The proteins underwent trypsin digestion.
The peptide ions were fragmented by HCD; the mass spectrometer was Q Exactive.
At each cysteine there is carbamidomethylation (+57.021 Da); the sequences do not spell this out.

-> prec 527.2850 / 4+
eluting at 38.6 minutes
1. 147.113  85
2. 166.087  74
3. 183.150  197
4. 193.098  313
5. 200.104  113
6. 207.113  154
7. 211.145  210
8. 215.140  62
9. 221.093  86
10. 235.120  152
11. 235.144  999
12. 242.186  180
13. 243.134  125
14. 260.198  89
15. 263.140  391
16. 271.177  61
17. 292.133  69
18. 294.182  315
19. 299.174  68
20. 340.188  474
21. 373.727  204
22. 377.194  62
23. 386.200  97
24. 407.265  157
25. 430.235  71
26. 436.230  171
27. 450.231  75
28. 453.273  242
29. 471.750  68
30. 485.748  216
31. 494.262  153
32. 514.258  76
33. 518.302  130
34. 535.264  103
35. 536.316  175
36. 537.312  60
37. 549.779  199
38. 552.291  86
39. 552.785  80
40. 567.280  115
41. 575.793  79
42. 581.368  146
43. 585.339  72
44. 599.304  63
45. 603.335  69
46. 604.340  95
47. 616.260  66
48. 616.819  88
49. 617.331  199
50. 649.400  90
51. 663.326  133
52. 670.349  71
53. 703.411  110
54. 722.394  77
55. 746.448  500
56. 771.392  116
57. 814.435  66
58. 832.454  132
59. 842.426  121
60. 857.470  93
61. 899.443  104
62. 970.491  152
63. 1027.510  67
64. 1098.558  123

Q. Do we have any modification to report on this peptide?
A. No, nothing to report.

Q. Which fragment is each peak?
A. y1 166.087, internal AGA 200.104, a2 235.144, b2 263.140, internal YAG 292.133, y2 294.182, internal AGAV 299.174, internal PLE 340.188, y6 2+ 373.727, y3 407.265, internal PLEL 453.273, y4-H2O 518.302, internal PHTAQ 535.264, y4 536.316, y9 2+ 537.312, b11 2+ 552.785, b16 3+ 567.280, internal PLELK 581.368, b12 2+ 616.819, y5 649.400, internal PHTAQQ 663.326, y6 746.448, y14-NH3 2+ 814.435, y7-NH3 857.470

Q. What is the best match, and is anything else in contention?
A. VYAGAVHPHTAQQPLELKF
P(correct): 99%

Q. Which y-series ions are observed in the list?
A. y1, y2, y3, y4, y5, y6 and y9.

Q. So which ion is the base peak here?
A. m/z 235.144: a2, the first 2 residues (VY), charge 1+, minus CO.

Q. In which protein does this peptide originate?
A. Large ribosomal subunit protein uL13 (rplM, Q87WW7, Pseudomonas syringae), residues 124 to 142.

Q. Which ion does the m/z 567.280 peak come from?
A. The annotation at m/z 567.280 is b16 3+, which stands for the first 16 residues (VYAGAVHPHTAQQPLE), charge 3+.